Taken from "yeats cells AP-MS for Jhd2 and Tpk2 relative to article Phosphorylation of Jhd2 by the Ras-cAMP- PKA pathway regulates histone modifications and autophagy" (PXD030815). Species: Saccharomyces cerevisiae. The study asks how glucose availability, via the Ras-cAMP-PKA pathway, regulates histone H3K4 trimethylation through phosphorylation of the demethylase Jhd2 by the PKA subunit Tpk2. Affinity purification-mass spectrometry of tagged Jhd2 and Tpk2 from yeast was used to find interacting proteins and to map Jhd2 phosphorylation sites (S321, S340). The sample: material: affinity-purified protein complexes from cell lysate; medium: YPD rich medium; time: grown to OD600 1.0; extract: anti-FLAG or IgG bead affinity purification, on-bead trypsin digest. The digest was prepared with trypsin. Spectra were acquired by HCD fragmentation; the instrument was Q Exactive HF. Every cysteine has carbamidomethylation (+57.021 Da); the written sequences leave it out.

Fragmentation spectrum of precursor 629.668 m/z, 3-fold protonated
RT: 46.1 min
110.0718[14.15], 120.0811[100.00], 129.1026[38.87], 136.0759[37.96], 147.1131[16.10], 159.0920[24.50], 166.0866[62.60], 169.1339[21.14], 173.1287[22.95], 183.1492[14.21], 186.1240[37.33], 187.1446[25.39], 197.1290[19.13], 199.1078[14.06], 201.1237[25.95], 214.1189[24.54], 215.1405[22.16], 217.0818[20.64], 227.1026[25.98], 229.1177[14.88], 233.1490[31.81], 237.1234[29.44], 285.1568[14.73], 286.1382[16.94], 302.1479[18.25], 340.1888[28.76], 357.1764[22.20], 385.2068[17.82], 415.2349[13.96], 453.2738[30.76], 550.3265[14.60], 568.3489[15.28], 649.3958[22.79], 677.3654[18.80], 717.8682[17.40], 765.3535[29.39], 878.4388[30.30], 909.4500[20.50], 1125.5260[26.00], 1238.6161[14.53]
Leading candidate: PELIPVLSETMWDTKK [99%]
Mods: none
Elemental formula: C86H139N19O26S
Theoretical neutral mass: 1885.9859 Da
Explained intensity: 31%
Cleavages seen: 9 of 15
Protein match: Elongation factor 3A (YEF3, P16521)
Measured neutral mass: 1885.982 Da
Order not shown by the fragments: P1-E2, S8-E9, T10-M11, W12-K15
Annotation: y1-H2O at 129.10, y1 at 147.11, immonium W at 159.09, a2 at 199.11, b2 at 227.10, b3 at 340.19, b4 at 453.27, b5 at 550.33, b6 at 649.40, y5 at 677.37, y12++ at 717.87, y7 at 909.45, y9 at 1125.53, y10 at 1238.62